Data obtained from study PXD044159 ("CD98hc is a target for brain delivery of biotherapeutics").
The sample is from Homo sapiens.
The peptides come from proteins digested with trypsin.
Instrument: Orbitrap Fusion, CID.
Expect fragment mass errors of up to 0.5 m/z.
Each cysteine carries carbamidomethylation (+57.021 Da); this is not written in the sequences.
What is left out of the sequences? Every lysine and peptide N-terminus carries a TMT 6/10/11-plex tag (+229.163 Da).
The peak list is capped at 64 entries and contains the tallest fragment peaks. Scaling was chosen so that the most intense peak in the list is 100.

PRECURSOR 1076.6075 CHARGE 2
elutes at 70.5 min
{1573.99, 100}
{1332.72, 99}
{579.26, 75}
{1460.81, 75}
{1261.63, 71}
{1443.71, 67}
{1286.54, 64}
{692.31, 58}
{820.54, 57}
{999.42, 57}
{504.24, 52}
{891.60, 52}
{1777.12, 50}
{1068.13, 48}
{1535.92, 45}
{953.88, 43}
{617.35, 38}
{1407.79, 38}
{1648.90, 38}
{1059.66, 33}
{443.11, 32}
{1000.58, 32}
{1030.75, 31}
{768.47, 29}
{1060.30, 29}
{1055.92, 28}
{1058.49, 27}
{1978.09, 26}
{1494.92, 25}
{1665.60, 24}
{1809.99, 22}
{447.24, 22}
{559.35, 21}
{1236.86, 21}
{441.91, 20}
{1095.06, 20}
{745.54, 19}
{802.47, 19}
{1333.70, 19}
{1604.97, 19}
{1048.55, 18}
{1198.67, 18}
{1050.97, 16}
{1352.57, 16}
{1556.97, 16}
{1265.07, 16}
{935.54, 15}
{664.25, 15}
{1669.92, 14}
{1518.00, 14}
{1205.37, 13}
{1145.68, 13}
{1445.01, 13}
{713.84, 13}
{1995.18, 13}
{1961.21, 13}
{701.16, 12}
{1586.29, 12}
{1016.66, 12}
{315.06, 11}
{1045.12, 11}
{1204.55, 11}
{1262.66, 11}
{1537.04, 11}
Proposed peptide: IVHIQAGQCGNQIGAK (50%); else IVHLQAGQCGNQIGAK (50%)
Matched peaks (first sequence): {"447.24": "y2", "504.24": "y3", "579.26": "b3", "617.35": "y4", "692.31": "b4", "745.54": "y5", "768.47": "b12^2", "802.47": "b5-H2O", "820.54": "b5", "891.60": "b6", "1058.49": "b8-H2O or y8-H2O", "1059.66": "b8-NH3 or y8-NH3", "1204.55": "y9", "1236.86": "b9", "1261.63": "y10", "1262.66": "y10 iso1", "1332.72": "y11", "1333.70": "y11 iso1", "1407.79": "b11", "1460.81": "y12", "1518.00": "b12-H2O", "1535.92": "b12", "1537.04": "b12 iso1", "1556.97": "y13-NH3", "1573.99": "y13", "1648.90": "b13", "1777.12": "b15", "1809.99": "y15"}